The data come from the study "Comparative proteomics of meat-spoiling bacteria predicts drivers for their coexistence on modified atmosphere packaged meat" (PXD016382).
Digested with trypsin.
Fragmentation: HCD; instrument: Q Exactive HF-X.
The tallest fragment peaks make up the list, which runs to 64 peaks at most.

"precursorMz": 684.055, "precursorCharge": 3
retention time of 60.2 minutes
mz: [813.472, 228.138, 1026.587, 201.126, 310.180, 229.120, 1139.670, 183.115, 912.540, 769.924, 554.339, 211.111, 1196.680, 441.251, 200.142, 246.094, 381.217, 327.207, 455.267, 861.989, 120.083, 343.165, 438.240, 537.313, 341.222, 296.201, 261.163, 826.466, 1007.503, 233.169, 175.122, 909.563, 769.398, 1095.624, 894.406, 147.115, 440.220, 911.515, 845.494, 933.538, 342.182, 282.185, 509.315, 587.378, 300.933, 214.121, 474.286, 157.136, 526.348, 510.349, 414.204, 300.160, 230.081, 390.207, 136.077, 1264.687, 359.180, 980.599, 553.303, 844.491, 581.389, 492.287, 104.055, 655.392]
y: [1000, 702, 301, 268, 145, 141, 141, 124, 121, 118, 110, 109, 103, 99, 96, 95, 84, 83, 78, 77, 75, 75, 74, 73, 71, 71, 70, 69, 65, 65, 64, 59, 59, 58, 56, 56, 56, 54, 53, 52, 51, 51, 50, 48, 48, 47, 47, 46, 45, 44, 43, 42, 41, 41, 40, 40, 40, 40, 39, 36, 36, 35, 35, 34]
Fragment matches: [(147.115, "y1"), (201.126, "a2"), (211.111, "b2-H2O"), (229.120, "b2"), (310.180, "b3-H2O"), (343.165, "int(IND)"), (381.217, "b4-H2O"), (414.204, "int(AIND)"), (510.349, "y4"), (581.389, "y5"), (655.392, "y12(2+)"), (769.924, "y14(2+)"), (826.466, "y15(2+)"), (861.989, "y16(2+)"), (909.563, "y8"), (911.515, "y17(2+)"), (980.599, "y9"), (1095.624, "y10"), (1196.680, "y11")]
Proposed peptide: EVVAINDLTDASQLAHLLK (almost certain, 99%)
Mods: none | Chemical formula: C90H152N24O30 | Calculated monoisotopic mass: 2049.1106 Da | Intensity explained: 26% | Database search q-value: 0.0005 | Observed mass: 2049.143 Da | Peptide ends: one end was not made by the enzyme | Order not fixed by the main ion series: E1-V2, N6-D7, S12-L14, H16-L18